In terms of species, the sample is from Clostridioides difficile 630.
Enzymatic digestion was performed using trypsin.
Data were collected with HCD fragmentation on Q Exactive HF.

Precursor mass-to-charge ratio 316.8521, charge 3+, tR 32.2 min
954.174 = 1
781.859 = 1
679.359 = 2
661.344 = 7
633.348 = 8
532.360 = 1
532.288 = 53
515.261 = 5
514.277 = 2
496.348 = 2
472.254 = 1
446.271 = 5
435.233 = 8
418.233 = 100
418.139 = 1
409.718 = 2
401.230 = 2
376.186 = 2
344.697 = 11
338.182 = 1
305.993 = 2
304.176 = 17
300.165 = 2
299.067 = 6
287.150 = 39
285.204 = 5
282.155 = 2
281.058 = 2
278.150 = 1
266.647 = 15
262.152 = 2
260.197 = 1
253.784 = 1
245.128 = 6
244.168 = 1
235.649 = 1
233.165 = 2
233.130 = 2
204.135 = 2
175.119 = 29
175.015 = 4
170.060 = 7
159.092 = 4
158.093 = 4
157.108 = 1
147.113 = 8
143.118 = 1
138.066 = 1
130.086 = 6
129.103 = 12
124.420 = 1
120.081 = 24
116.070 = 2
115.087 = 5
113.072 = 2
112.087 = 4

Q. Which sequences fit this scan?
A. IFRPPYR
Estimated probability: 0.99
Alternative assignments: none

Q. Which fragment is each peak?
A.
- y1, 175.12
- y2, 338.18
- y3, 435.23
- y4, 532.29
- y4++, 266.65
- y5++, 344.70
- y6++, 418.23
- y1-H2O, 157.11
- y1-NH3, 158.09
- y4-H2O, 514.28
- y4-NH3, 515.26
- y6-NH3++, 409.72
- a2, 233.17
- internal FR, 304.18
- internal FRP, 401.23
- immonium R-NH3, 112.09
- immonium F, 120.08

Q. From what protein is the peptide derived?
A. Oligosaccharide deacetylase (CD630_25980, Q182T7), residues 152 to 158.

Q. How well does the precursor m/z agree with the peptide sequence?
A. The m/z calculates to 316.8520, so the error is +0.4 ppm.